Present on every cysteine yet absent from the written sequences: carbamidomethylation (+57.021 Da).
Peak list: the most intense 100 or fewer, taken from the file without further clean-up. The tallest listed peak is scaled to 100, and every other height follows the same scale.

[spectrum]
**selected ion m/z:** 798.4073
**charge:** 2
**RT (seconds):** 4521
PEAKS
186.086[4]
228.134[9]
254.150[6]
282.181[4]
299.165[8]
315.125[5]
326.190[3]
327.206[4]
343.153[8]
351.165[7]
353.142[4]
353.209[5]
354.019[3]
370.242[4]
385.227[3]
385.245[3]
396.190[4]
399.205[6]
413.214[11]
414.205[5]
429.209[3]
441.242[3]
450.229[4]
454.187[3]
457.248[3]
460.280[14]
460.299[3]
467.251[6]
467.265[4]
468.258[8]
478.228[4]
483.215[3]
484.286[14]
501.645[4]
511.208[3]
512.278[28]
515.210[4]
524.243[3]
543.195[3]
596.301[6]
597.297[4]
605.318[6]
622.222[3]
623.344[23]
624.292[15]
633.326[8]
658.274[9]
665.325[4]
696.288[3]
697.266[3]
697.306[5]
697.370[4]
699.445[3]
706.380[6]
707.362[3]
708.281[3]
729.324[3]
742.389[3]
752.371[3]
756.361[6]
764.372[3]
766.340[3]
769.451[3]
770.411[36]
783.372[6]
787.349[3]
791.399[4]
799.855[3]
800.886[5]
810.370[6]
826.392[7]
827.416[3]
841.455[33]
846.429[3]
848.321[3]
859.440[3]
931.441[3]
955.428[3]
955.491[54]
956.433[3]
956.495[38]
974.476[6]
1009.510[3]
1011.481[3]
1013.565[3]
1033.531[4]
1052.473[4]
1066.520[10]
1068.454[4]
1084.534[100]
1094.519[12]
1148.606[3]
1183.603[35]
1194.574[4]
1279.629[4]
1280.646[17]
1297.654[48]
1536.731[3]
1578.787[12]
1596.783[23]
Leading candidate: ANINVENAFYTLAR
P(correct): 99%
Lower-ranked matches: -
Mods: none | Elemental formula: C71H110N20O22 | Calculated mass: 1594.8104 Da | Measured neutral mass: 1594.800 Da | Residues the ladder does not order: A1-N2, T11-R14
Annotated peaks: 186.086 b2, 228.134 internal NI, 299.165 b3, 315.125 internal ENA, 396.190 b4-NH3, 413.214 b4, 441.242 internal NINV, 460.280 y4, 484.286 a5, 512.278 b5, 623.344 y5, 624.292 b6-NH3, 697.370 y12-NH3(2+), 770.411 y6, 826.392 b8, 841.455 y7, 955.491 y8, 956.433 b9-NH3, 956.495 y8 M+1, 1066.520 y9-H2O, 1084.534 y9, 1183.603 y10, 1279.629 y11-H2O, 1297.654 y11

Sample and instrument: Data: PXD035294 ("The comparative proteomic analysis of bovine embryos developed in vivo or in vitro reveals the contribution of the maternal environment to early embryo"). The biological material was derived from Bos taurus. The study compares the proteome of bovine embryos developed in vivo (recovered from superovulated, inseminated donors) with embryos produced in vitro, to assess the maternal contribution to early development. Pools of 4 grade-1 embryos at five stages (4-6 cell, 8-12 cell, morula, compact morula, blastocyst) were analysed by label-free quantitative nanoLC-MS/MS, with 3-4 pools per origin and stage. Recorded for this sample: material: pool of 4 embryos; time: 4-6 cell stage. Digestion: trypsin. Instrument | timsTOF.